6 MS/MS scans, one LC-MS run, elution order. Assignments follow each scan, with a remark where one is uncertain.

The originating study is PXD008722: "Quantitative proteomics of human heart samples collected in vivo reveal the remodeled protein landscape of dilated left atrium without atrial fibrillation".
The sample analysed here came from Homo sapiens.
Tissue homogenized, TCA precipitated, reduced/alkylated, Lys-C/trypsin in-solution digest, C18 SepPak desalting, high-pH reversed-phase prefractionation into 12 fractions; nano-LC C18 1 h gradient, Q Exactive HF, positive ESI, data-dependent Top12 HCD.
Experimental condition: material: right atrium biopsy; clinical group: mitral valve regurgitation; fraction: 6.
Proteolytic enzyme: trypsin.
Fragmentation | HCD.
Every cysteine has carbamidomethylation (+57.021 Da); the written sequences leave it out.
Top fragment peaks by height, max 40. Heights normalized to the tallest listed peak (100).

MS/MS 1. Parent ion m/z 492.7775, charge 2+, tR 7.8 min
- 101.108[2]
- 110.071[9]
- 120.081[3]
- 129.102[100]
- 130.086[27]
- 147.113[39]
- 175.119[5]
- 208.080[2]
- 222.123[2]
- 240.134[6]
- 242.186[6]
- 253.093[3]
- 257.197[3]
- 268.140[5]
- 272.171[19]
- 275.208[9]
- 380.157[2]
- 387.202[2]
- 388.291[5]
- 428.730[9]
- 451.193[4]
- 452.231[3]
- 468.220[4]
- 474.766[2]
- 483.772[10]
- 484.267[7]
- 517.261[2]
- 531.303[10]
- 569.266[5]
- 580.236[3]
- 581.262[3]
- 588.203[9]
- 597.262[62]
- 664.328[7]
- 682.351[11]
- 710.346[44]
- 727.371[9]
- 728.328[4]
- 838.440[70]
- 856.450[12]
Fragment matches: 147.113: y1 | 275.208: y2 | 388.291: y3 | 268.140: b2 | 468.220: b4 | 597.262: b5 | 710.346: b6 | 838.440: b7 | 129.102: y1-18 | 130.086: y1-17 | 257.197: y2-18 | 380.157: b3-17 | 451.193: b4-17 | 580.236: b5-17 | 569.266: a5 | 682.351: a6 | 483.772: parent-18^2 | 484.267: parent-17^2 | 242.186: internal LK | 101.108: imm(K)
First choice: (-17.03)-QREAELKK
Confidence: high
Modifications: cyclisation to pyroglutamate on the N-terminus | Elemental formula: C42H73N13O14 | Matched intensity: 77%

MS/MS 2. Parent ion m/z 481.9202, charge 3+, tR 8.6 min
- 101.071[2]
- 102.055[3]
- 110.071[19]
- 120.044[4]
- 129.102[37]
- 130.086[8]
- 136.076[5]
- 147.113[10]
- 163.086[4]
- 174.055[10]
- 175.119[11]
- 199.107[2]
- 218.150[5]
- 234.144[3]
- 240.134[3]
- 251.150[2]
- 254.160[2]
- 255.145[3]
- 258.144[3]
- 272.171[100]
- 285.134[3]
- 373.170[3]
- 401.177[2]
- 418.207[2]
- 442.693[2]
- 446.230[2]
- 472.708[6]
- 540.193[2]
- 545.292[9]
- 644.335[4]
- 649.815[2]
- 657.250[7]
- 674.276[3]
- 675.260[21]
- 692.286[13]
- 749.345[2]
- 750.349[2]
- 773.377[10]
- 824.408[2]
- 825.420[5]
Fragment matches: 147.113: y1 | 218.150: y2 | 545.292: y5 | 129.102: y1-18 | 130.086: y1-17 | 649.815: y13-17^2 | 240.134: b2-17 | 101.071: imm(Q) | 102.055: imm(E)
First choice: KQGDGGKDLPTEAK
Confidence: low

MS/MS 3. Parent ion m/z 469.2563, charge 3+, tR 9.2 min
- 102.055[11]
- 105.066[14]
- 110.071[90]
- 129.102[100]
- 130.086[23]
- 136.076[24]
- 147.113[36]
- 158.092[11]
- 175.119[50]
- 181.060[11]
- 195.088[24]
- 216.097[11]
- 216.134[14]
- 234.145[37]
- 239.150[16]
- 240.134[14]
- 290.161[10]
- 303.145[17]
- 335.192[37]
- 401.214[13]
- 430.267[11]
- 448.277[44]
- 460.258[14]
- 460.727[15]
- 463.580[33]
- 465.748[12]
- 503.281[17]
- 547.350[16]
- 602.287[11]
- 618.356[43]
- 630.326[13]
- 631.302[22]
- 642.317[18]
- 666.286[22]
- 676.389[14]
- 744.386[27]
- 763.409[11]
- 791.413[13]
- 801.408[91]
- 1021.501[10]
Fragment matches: 147.113: y1 | 234.145: y2 | 335.192: y3 | 448.277: y4 | 547.350: y5 | 676.389: y6 | 791.413: y7 | 460.727: y8^2 | 1021.501: y9 | 630.326: b11^2 | 129.102: y1-18 | 130.086: y1-17 | 216.134: y2-18 | 430.267: y4-18 | 239.150: b2-18 | 240.134: b2-17 | 463.580: parent-17^3 | 102.055: imm(E)
First choice: KQKTEDEVLTSK
Confidence: high
Modifications: none | Elemental formula: C59H104N16O23 | Matched intensity: 45%
Looks chimeric with: HGLTEPER/2 at m/z 469.74, with 175.119: y1 | 195.088: b2 | 401.214: y3 | 631.302: y5 | 744.386: y6 | 801.408: y7

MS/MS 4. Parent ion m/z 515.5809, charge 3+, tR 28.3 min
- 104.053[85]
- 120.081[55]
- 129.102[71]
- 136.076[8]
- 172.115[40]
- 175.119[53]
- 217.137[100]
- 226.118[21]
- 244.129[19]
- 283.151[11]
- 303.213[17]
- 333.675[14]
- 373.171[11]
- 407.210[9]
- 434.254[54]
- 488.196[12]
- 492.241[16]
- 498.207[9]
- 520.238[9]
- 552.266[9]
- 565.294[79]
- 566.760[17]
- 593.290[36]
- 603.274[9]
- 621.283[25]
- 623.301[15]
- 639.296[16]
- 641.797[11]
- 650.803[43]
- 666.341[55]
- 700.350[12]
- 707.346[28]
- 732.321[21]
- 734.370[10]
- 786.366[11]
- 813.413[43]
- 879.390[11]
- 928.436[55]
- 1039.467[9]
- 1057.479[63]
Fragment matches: 175.119: y1 | 303.213: y2 | 434.254: y3 | 565.294: y4 | 283.151: y4^2 | 666.341: y5 | 333.675: y5^2 | 813.413: y6 | 407.210: y6^2 | 928.436: y7 | 1057.479: y8 | 593.290: y9^2 | 650.803: y10^2 | 707.346: y11^2 | 732.321: b6 | 879.390: b7 | 1039.467: y8-18 | 520.238: y8-18^2 | 641.797: y10-18^2 | 217.137: a2 | 244.129: internal DK | 373.171: internal DKE | 488.196: internal DKED | 104.053: imm(M) | 120.081: imm(F)
First choice: MLDKEDFTMMKR
Confidence: high
Modifications: none | Elemental formula: C65H109N17O20S3 | Matched intensity: 76%

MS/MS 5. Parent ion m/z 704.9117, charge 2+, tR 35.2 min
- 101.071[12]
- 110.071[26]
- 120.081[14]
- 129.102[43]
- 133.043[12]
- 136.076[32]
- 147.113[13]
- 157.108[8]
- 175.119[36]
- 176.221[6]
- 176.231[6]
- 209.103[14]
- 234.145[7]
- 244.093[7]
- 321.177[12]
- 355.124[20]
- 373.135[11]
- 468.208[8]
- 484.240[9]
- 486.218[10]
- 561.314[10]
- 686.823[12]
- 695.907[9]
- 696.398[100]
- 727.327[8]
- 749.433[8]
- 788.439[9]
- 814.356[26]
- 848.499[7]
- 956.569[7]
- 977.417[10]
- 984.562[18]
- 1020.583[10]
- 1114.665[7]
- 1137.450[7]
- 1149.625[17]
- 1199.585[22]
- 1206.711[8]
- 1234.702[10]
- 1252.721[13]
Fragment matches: 175.119: y1 | 1252.721: y11 | 788.439: b7 | 984.562: b9 | 561.314: b10^2 | 1234.702: b11 | 157.108: y1-18 | 956.569: a9 | 1206.711: a11 | 695.907: parent-18^2 | 696.398: parent-17^2 | 101.071: imm(Q) | 110.071: imm(H) | 120.081: imm(F)
First choice: RFQGVSLPVHLR
Confidence: fairly high
Modifications: none | Elemental formula: C64H105N21O15 | Matched intensity: 45%

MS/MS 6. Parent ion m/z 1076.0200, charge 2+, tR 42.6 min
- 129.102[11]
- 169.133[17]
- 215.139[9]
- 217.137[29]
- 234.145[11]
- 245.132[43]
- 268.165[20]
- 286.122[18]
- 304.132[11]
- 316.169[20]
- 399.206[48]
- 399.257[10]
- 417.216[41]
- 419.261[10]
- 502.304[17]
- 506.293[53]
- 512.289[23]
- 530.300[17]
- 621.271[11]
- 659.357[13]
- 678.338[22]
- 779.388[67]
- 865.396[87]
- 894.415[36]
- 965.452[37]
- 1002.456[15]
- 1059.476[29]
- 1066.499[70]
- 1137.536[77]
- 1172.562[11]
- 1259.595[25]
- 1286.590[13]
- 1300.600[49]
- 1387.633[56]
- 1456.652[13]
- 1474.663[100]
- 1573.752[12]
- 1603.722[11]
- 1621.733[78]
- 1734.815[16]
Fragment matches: 234.145: y2 | 419.261: y4 | 506.293: y5 | 678.338: y7 | 779.388: y8 | 894.415: y9 | 965.452: y10 | 1066.499: y11 | 1137.536: y12 | 1300.600: y13 | 1387.633: y14 | 1474.663: y15 | 1621.733: y16 | 1734.815: y17 | 245.132: b2 | 316.169: b3 | 417.216: b4 | 530.300: b5 | 129.102: y1-18 | 1456.652: y15-18 | 1603.722: y16-18 | 399.206: b4-18 | 512.289: b5-18 | 659.357: b6-18 | 217.137: a2 | 502.304: a5 | 215.139: internal TL | 286.122: internal MAT-18 | 304.132: internal MAT
First choice: LMATLFSSYATADTGDSGKSK
Confidence: high
Modifications: none | Elemental formula: C92H147N23O34S | Matched intensity: 80%